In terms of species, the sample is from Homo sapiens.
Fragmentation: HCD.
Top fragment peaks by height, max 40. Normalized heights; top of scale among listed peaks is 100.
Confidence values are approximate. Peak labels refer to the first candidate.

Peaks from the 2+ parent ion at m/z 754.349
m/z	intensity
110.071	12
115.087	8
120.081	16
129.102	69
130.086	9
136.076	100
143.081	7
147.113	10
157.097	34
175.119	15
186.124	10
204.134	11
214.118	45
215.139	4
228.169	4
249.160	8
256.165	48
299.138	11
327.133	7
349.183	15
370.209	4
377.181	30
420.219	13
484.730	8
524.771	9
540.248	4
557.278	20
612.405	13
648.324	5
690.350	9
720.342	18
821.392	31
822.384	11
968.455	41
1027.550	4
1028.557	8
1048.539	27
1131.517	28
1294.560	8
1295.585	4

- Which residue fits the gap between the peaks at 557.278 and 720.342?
  That is a gap of 163.064, so it matches tyrosine (Y) (residue mass 163.063).

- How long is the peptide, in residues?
  12 residues in total.

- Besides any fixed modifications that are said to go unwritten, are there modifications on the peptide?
  Reportable modification: yes; carbamylation on the N-terminus.

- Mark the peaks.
  y1 +R 175.119
y3 +SS 349.183
y4 +A 420.219
y5 +H 557.278
y6 +Y 720.342
y7 +T 821.392
y8 +F 968.455
y8 2+ 484.730
y9 +Y 1131.517
b2 +[Carbamyl]-GL 214.118
b3 +Y 377.181
b4 +Y 540.248
a2 186.124
int. YY-CO 299.138
int. YY 327.133
imm H 110.071
imm F 120.081
imm Y 136.076

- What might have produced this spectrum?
  [Carbamyl]-GLYYFTYHASSR 0.99

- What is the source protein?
  Complement C1q subcomponent subunit B (C1QB, P02746), residues 166 to 177.

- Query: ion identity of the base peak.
  The identity of the m/z 136.076 peak is imm Y: the immonium ion of tyrosine.

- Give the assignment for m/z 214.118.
  The ion b2 accounts for m/z 214.118: the first 2 residues (GL), charge 1+.